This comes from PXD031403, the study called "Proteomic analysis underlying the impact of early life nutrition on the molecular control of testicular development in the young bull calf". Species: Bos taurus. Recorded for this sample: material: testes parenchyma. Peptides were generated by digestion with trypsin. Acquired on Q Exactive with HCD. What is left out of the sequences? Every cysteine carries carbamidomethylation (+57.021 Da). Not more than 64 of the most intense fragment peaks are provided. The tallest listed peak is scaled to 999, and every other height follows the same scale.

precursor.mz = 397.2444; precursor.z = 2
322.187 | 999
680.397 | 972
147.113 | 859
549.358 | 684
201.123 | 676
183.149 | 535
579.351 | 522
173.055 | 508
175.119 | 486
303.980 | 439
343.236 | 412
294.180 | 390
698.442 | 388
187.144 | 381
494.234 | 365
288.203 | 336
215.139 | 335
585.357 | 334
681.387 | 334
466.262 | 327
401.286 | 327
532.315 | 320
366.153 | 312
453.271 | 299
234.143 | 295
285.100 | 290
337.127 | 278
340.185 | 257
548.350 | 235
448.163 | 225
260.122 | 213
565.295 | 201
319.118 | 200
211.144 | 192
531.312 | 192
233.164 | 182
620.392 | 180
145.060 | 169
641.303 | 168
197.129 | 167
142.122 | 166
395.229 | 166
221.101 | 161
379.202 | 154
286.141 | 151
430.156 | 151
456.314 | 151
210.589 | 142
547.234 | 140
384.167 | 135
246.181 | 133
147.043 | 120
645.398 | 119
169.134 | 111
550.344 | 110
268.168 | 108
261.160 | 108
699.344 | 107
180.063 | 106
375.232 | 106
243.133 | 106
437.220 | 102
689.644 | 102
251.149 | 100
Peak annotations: y1 +K 147.113; y2 +F 294.180; y3 +T 395.229; y4 +A 466.262; y5 +L 579.351; y6 +T 680.397; b2 +IT 215.139; b2-H2O 197.129; a2 187.144
Sequence: ITLATFK (0.99)
Mods: none; Formula: C38H64N8O10; Error: -0.4 ppm; Explained intensity: 23%; Bonds covered: 6 of 6; Precursor neutral mass: 792.474 Da; Order not shown by the fragments: none